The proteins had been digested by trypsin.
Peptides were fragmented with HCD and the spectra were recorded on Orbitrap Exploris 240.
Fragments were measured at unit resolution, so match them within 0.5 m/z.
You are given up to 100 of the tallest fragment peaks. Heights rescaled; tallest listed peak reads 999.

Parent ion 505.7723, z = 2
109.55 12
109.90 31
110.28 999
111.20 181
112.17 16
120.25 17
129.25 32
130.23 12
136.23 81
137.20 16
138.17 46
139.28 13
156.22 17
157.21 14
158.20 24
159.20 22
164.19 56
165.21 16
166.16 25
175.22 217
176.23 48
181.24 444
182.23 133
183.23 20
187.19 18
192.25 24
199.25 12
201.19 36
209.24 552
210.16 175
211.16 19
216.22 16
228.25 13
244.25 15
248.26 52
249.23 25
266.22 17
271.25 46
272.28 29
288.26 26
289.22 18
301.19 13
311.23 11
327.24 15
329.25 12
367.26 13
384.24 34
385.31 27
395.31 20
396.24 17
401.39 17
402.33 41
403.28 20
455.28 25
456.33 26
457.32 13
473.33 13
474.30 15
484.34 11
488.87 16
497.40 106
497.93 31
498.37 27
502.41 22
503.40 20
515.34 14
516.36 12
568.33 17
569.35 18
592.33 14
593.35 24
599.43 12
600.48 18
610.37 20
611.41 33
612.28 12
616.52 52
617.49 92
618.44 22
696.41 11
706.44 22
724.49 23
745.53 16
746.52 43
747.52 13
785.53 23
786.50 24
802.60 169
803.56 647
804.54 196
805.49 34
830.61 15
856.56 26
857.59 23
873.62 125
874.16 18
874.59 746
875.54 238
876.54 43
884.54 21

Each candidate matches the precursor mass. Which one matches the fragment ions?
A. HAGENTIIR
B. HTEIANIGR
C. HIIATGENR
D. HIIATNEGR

Candidate A, HAGENTIIR. Count the b and y ions that match: 12 for A, 2 for B, 5 for C and 3 for D.

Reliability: 99%
Explained peaks: 175.22 y1+, 288.26 y2+, 502.41 y4+, 616.52 y5+, 802.60 y7+, 873.62 y8+, 209.24 b2+, 395.31 b4+, 158.20 y1-NH3+, 271.25 y2-NH3+, 785.53 y7-NH3+, 856.56 y8-NH3+, 248.26 b3-H2O+, 593.35 b6-NH3+, 706.44 b7-NH3+, 181.24 a2+